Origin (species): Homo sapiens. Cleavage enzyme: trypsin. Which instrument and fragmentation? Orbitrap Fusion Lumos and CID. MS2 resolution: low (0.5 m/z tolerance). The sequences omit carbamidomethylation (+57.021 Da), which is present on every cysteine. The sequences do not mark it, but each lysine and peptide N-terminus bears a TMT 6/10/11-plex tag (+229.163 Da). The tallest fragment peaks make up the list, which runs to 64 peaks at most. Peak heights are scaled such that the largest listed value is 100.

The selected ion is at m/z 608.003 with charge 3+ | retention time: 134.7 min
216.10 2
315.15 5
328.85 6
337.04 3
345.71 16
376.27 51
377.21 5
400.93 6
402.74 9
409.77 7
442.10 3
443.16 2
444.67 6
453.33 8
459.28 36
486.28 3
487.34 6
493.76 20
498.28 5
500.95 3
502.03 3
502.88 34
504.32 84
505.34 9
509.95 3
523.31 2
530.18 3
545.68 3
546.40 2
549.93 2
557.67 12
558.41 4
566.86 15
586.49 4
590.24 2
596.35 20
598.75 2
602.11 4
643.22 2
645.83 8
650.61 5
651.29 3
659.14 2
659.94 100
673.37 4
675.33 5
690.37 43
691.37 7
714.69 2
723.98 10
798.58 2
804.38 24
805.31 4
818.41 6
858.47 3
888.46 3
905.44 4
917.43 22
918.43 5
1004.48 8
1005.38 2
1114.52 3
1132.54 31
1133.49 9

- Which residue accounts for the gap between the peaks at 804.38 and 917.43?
  Measured gap 113.05 versus residue mass 113.08: a match to leucine or isoleucine (L/I).

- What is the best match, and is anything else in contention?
  CLTAELSQWQK [confident, 99%]

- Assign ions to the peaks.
  659.94 b9^2+, 504.32 y2, 376.27 y1, 690.37 y3, 459.28 b6^2+, 502.88 b7^2+, 1132.54 b8, 804.38 b5, 917.43 b6, 493.76 b7-18^2+, 345.71 y3^2+, 566.86 b8^2+, 557.67 b8-18^2+, 723.98 b10^2+, 505.34 y2 isotope, 1133.49 b8 isotope, 402.74 b5^2+, 453.33 y5^2+, 1004.48 b7, 409.77 y4^2+, 691.37 y3 isotope, 818.41 y4, 675.33 b4, 377.21 y1 isotope, 918.43 b6 isotope, 805.31 b5 isotope, 673.37 y3-17, 905.44 y5, 1114.52 b8-18, 509.95 y6^2+, 888.46 y5-17, 1005.38 b7 isotope

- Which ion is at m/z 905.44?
  m/z 905.44 is labelled y5, which refers to the last 5 residues (SQWQK), charge 1+.